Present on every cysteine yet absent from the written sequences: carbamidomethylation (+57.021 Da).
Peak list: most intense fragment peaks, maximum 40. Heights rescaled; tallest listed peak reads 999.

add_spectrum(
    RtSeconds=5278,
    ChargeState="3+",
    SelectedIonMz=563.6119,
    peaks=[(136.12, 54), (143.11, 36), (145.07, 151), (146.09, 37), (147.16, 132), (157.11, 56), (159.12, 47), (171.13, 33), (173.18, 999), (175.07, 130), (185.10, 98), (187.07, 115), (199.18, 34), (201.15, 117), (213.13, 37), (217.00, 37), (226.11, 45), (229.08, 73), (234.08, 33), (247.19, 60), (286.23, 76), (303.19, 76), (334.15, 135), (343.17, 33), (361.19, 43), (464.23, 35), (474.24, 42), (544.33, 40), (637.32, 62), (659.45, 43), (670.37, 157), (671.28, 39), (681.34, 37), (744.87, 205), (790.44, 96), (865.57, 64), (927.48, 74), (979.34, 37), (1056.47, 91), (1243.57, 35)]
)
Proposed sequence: TVGEFVEHMDQLGVK (very high)
Elemental formula: C74H117N19O24S
Error: -6.0 ppm
Explained intensity: 57%
Bond coverage: 9 of 14
Peak annotations: y1 = 147.16; y3 = 303.19; y5 = 544.33; y6 = 659.45; y7 = 790.44; y8 = 927.48; y8++ = 464.23; y9 = 1056.47; y13++ = 744.87; b2 = 201.15; b11++ = 637.32; y2-NH3 = 229.08; y3-NH3 = 286.23; a2 = 173.18

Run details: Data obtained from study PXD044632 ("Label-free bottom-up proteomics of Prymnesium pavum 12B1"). The material is from Prymnesium parvum. Experimental condition: strain: 12B1; material: lyophilized cell pellet; extract: tryptic peptides (urea/SDS lysate). Digestion was done with trypsin. The instrument in this experiment was Orbitrap Fusion; ions were fragmented by HCD. The fragment scans are low resolution (about ±0.5 m/z).